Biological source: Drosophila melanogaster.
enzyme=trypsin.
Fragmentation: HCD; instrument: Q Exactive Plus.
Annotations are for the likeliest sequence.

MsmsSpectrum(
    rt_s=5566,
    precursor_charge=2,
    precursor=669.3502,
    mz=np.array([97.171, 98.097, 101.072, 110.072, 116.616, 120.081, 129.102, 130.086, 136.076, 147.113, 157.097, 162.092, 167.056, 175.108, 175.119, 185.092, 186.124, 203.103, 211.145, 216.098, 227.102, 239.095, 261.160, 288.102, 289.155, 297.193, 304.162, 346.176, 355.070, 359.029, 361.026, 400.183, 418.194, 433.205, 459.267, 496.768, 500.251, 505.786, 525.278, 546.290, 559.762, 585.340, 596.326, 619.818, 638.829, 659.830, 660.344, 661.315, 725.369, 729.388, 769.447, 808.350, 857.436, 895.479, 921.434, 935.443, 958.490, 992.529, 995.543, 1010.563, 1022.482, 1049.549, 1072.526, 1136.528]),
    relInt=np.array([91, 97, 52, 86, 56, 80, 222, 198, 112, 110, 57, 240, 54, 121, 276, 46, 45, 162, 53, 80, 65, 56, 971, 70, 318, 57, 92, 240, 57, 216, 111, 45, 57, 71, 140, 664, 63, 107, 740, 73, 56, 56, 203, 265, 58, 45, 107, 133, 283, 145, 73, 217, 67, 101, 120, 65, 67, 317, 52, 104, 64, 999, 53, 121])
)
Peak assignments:
mz,ion
175.119,y1 +R
459.267,y4 +GQV
596.326,y5 +H
725.369,y6 +E
895.479,y8 +GI
992.529,y9 +P
496.768,y9++
1049.549,y10 +G
525.278,y10++
289.155,b2 +[Delta:H(2)C(2)]-VY
346.176,b3 +G
500.251,b5 +PG
98.097,a1
261.160,a2
660.344,precursor-H2O++
101.072,immonium Q
110.072,immonium H
136.076,immonium Y
Ranked matches:
1. [Delta:H(2)C(2)]-VYGPGIEHGQVR (30%)
Neutral mass: 1336.686 Da